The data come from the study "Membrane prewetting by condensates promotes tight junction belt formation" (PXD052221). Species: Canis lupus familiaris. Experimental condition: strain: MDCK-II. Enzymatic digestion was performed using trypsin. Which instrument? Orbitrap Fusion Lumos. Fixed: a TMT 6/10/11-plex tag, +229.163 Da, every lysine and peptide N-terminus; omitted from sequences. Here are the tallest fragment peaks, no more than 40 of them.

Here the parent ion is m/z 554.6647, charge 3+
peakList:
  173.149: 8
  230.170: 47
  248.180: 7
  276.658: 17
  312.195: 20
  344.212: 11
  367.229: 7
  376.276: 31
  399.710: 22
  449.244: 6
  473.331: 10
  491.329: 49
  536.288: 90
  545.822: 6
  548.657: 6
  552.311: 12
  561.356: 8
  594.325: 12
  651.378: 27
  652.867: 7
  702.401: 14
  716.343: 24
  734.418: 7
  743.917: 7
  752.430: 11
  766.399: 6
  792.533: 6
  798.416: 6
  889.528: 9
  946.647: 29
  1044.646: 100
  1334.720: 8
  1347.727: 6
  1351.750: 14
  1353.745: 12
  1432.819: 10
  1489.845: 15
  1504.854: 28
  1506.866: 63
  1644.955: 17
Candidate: NQEDNKVK
Posterior probability: 0.95
PTMs: only the fixed ones | Molecular formula: C63[13C]12H127N16[15N]3O22 | Monoisotopic mass: 1660.9717 Da | Explained intensity: 36% | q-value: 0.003 | Order taken from the database: Q2-D4, N5-K6
Peak identities:
- cleaved tag, 230.170
- b1, 344.212
- y1, 376.276
- p-H2O 3+, 548.657
- b6 2+, 594.325
- y7-NH3 2+, 651.378
- b4, 716.343
- y4, 946.647
- y5-NH3, 1044.646